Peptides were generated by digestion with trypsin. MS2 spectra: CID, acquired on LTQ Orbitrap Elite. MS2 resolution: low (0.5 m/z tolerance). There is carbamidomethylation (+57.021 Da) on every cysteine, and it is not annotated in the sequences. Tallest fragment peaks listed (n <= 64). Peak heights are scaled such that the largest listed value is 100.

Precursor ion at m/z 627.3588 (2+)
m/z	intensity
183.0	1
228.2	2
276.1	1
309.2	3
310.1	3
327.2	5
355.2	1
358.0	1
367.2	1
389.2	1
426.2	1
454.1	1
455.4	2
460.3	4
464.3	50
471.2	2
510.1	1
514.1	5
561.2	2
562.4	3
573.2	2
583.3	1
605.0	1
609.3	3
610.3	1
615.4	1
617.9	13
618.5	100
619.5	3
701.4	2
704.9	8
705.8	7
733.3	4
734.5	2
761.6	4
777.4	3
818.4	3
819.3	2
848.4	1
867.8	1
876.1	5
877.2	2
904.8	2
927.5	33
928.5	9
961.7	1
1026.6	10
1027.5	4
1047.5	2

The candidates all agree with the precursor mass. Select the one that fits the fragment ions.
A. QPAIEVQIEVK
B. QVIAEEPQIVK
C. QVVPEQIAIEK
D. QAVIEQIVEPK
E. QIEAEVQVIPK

Option C. Compare the matched b and y ions: 2 for A, 3 for B, 11 for C, 0 for D and 0 for E.

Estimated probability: 0.99
Assigned peaks: 228.2: b2 | 276.1: y2 | 309.2: b3-H2O | 327.2: b3 | 389.2: y3 | 460.3: y4 | 464.3: y8++ | 618.5: precursor-H2O++ | 777.4: b7-NH3 | 927.5: y8 | 928.5: y8 M+1 | 1026.6: y9 | 1027.5: y9 M+1